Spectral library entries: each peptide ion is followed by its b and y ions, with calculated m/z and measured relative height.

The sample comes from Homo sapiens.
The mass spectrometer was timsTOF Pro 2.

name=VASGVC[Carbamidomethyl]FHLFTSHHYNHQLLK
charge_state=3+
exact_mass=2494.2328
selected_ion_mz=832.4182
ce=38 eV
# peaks
mz:373.281 ab:40 id:y3; mz:414.235 ab:100 id:b5; mz:526.785 ab:58 id:y8++; mz:721.334 ab:36 id:b7;
mz:722.346 ab:52 id:b13++; mz:752.441 ab:12 id:y6; mz:762.889 ab:77 id:y12++; mz:790.875 ab:51 id:b14++;
mz:858.393 ab:51 id:b8; mz:887.960 ab:50 id:y14++; mz:915.505 ab:37 id:y7; mz:961.495 ab:57 id:y15++;
mz:971.477 ab:26 id:b9; mz:1041.510 ab:14 id:y16++; mz:1052.564 ab:30 id:y8; mz:1091.044 ab:50 id:y17++;
mz:1119.555 ab:40 id:y18++; mz:1163.071 ab:5 id:y19++; mz:1175.071 ab:63 id:b20++; mz:1198.589 ab:48 id:y20++;
mz:1306.625 ab:22 id:b12
//

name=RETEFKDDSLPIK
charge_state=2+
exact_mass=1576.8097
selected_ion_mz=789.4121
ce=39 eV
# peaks
mz:357.250 ab:57 id:y3; mz:557.366 ab:100 id:y5; mz:672.393 ab:57 id:y6; mz:787.420 ab:41 id:y7;
mz:791.405 ab:98 id:b6; mz:906.432 ab:66 id:b7; mz:1021.458 ab:51 id:b8; mz:1108.491 ab:83 id:b9;
mz:1221.575 ab:59 id:b10; mz:1431.711 ab:55 id:b12
//

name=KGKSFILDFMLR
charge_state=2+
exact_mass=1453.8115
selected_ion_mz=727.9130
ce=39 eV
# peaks
mz:401.251 ab:50 id:b4; mz:419.243 ab:53 id:y3; mz:548.319 ab:90 id:b5; mz:566.312 ab:41 id:y4;
mz:661.403 ab:23 id:b6; mz:794.423 ab:100 id:y6; mz:889.514 ab:27 id:b8; mz:907.507 ab:48 id:y7;
mz:1054.575 ab:29 id:y8; mz:1141.607 ab:22 id:y9; mz:1269.702 ab:60 id:y10; mz:1280.707 ab:52 id:b11;
mz:1326.724 ab:48 id:y11
//

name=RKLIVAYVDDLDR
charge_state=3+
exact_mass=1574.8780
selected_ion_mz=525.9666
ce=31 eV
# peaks
mz:398.287 ab:56 id:b3; mz:403.230 ab:17 id:y3; mz:511.371 ab:100 id:b4; mz:518.257 ab:37 id:y4;
mz:610.440 ab:41 id:b5; mz:633.284 ab:65 id:y5; mz:681.477 ab:57 id:b6; mz:732.352 ab:35 id:y6;
mz:844.540 ab:30 id:b7; mz:895.416 ab:52 id:y7; mz:966.453 ab:78 id:y8; mz:1065.521 ab:36 id:y9
//

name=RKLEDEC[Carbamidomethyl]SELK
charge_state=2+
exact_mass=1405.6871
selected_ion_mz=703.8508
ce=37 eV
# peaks
mz:389.239 ab:36 id:y3; mz:398.287 ab:45 id:b3; mz:476.271 ab:37 id:y4; mz:527.330 ab:35 id:b4;
mz:636.302 ab:33 id:y5; mz:642.357 ab:28 id:b5; mz:765.345 ab:100 id:y6; mz:771.400 ab:31 id:b6;
mz:880.372 ab:77 id:y7; mz:931.430 ab:60 id:b7; mz:1018.462 ab:20 id:b8; mz:1122.498 ab:15 id:y9;
mz:1147.505 ab:69 id:b9; mz:1250.593 ab:24 id:y10; mz:1260.589 ab:42 id:b10
//

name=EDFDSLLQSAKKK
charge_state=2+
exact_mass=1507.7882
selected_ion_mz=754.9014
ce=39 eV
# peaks
mz:474.340 ab:39 id:y4; mz:507.172 ab:31 id:b4; mz:561.372 ab:33 id:y5; mz:689.430 ab:100 id:y6;
mz:707.288 ab:42 id:b6; mz:802.515 ab:34 id:y7; mz:915.599 ab:44 id:y8; mz:1002.631 ab:32 id:y9;
mz:1117.658 ab:41 id:y10; mz:1362.690 ab:29 id:b12
//

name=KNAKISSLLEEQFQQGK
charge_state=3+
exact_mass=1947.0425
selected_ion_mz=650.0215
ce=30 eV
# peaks
mz:332.193 ab:25 id:y3; mz:421.758 ab:88 id:b8++; mz:442.277 ab:50 id:b4; mz:460.251 ab:32 id:y4;
mz:478.300 ab:58 id:b9++; mz:542.822 ab:45 id:b10++; mz:607.320 ab:31 id:y5; mz:642.393 ab:36 id:b6;
mz:671.372 ab:51 id:b12++; mz:729.425 ab:21 id:b7; mz:735.378 ab:44 id:y6; mz:744.906 ab:59 id:b13++;
mz:808.936 ab:54 id:b14++; mz:842.509 ab:100 id:b8; mz:864.421 ab:42 id:y7; mz:955.594 ab:54 id:b9;
mz:993.464 ab:54 id:y8; mz:1084.636 ab:42 id:b10; mz:1106.548 ab:59 id:y9; mz:1213.679 ab:43 id:b11
//

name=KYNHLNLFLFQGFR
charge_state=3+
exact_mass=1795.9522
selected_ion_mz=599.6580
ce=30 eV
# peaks
mz:379.209 ab:83 id:y3; mz:385.701 ab:78 id:b6++; mz:442.243 ab:63 id:b7++; mz:507.267 ab:68 id:y4;
mz:515.777 ab:74 id:b8++; mz:543.267 ab:54 id:b4; mz:571.311 ab:48 id:y9++; mz:572.319 ab:100 id:b9++;
mz:654.336 ab:85 id:y5; mz:656.352 ab:45 id:b5; mz:696.383 ab:44 id:y11++; mz:709.883 ab:38 id:b11++;
mz:738.393 ab:35 id:b12++; mz:753.404 ab:30 id:y12++; mz:767.420 ab:87 id:y6; mz:770.394 ab:75 id:b6;
mz:834.936 ab:81 id:y13++; mz:883.478 ab:36 id:b7; mz:914.488 ab:95 id:y7; mz:1027.572 ab:42 id:y8;
mz:1030.547 ab:57 id:b8; mz:1141.615 ab:15 id:y9; mz:1254.699 ab:45 id:y10; mz:1290.699 ab:5 id:b10
//

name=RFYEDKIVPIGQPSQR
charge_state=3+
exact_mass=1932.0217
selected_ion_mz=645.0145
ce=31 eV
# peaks
mz:244.135 ab:31 id:y4++; mz:390.210 ab:30 id:y3; mz:420.206 ab:32 id:b6++; mz:441.743 ab:55 id:y8++;
mz:476.748 ab:40 id:b7++; mz:487.262 ab:48 id:y4; mz:491.277 ab:26 id:y9++; mz:526.282 ab:72 id:b8++;
mz:615.321 ab:18 id:y5; mz:631.351 ab:28 id:b10++; mz:672.342 ab:41 id:y6; mz:785.426 ab:17 id:y7;
mz:839.405 ab:10 id:b6; mz:882.479 ab:100 id:y8; mz:952.489 ab:69 id:b7; mz:981.548 ab:30 id:y9;
mz:1051.557 ab:25 id:b8; mz:1261.694 ab:18 id:b10; mz:1318.715 ab:32 id:b11; mz:1446.774 ab:12 id:b12
//

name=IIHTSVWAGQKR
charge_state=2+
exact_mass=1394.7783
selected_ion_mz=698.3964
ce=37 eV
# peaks
mz:364.234 ab:72 id:b3; mz:465.282 ab:9 id:b4; mz:488.294 ab:30 id:y4; mz:552.314 ab:47 id:b5;
mz:559.331 ab:70 id:y5; mz:651.382 ab:81 id:b6; mz:745.410 ab:94 id:y6; mz:837.462 ab:37 id:b7;
mz:844.479 ab:46 id:y7; mz:908.499 ab:90 id:b8; mz:931.511 ab:84 id:y8; mz:965.520 ab:40 id:b9;
mz:1032.558 ab:100 id:y9; mz:1093.579 ab:49 id:b10; mz:1169.617 ab:44 id:y10
//

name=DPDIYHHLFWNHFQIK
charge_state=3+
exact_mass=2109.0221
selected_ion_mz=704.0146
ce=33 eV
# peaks
mz:328.114 ab:69 id:b3; mz:388.255 ab:24 id:y3; mz:535.324 ab:84 id:y4; mz:569.769 ab:66 id:b9++;
mz:616.832 ab:47 id:y9++; mz:672.383 ab:50 id:y5; mz:685.362 ab:32 id:y10++; mz:719.831 ab:100 id:b11++;
mz:753.891 ab:100 id:y11++; mz:786.426 ab:50 id:y6; mz:788.360 ab:77 id:b12++; mz:835.423 ab:42 id:y12++;
mz:878.379 ab:64 id:b7; mz:891.965 ab:96 id:y13++; mz:949.478 ab:87 id:y14++; mz:972.505 ab:72 id:y7;
mz:1119.573 ab:72 id:y8; mz:1232.657 ab:17 id:y9
//

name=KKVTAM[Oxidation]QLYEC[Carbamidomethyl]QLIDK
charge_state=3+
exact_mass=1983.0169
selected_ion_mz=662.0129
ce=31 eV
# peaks
mz:457.313 ab:46 id:b4; mz:534.755 ab:49 id:y8++; mz:604.821 ab:100 id:b10++; mz:616.366 ab:32 id:y5;
mz:675.386 ab:68 id:b6; mz:728.844 ab:65 id:y11++; mz:748.865 ab:55 id:b12++; mz:776.397 ab:35 id:y6;
mz:803.444 ab:100 id:b7; mz:805.407 ab:57 id:b13++; mz:905.440 ab:42 id:y7; mz:916.528 ab:93 id:b8;
mz:919.463 ab:38 id:b15++; mz:1068.503 ab:29 id:y8; mz:1079.592 ab:51 id:b9; mz:1181.587 ab:25 id:y9;
mz:1309.646 ab:25 id:y10
//